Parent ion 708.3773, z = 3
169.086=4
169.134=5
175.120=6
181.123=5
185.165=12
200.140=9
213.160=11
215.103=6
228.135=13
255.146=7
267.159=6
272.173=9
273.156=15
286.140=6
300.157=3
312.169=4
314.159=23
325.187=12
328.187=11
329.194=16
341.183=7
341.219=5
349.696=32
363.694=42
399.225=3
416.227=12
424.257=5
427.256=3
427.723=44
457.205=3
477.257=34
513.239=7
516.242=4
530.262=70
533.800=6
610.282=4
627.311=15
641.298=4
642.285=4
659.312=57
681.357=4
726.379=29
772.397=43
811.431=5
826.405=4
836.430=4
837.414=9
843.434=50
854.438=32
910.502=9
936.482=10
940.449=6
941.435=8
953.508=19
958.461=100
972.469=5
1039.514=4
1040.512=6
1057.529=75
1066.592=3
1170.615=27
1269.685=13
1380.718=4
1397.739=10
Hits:
#1 TKE[Carbamidomethyl]NPVQVLVDALENSGPR, very low
#2 [Carbamidomethyl]-TKENPVQVLVDALENSGPR, very low
#3 TK[Carbamidomethyl]ENPVQVLVDALENSGPR, very low
Ions assigned, taking the likeliest candidate:
175.120	y1
272.173	y2
329.194	y3
416.227	y4
659.312	y6
772.397	y7
843.434	y8
958.461	y9
1057.529	y10
1170.615	y11
1269.685	y12
1397.739	y13
530.262	b4
627.311	b5
314.159	b5++
726.379	b6
363.694	b6++
854.438	b7
427.723	b7++
953.508	b8
477.257	b8++
1066.592	b9
533.800	b9++
255.146	y2-NH3
312.169	y3-NH3
641.298	y6-H2O
642.285	y6-NH3
826.405	y8-NH3
940.449	y9-H2O
941.435	y9-NH3
1039.514	y10-H2O
1040.512	y10-NH3
1380.718	y13-NH3
610.282	b5-NH3
836.430	b7-H2O
837.414	b7-NH3
936.482	b8-NH3
185.165	VL-CO internal
200.140	VQ-CO internal
213.160	VL internal
215.103	VD internal
228.135	VQ internal
286.140	VDA internal
300.157	DAL internal
325.187	PVQ internal
328.187	LVD internal
341.219	QVL internal
399.225	LVDA internal
424.257	PVQV internal
427.256	VLVD internal

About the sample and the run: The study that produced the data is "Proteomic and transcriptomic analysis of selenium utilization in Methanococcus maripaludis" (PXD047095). Organism(s): Methanococcus maripaludis. Cell pellets lysed in urea/thiourea, reduced with DTT, alkylated with iodoacetamide, trypsin digested, ZipTip C18 desalted; nanoLC on Acclaim PepMap C18 with label-free DDA on a Q Exactive HF via NanoMate. Experimental condition: strain: JJ (DSM 2067); genome: CP026606; material: cells; medium: McSe medium. Enzyme used for proteolysis: trypsin. Acquired with HCD fragmentation.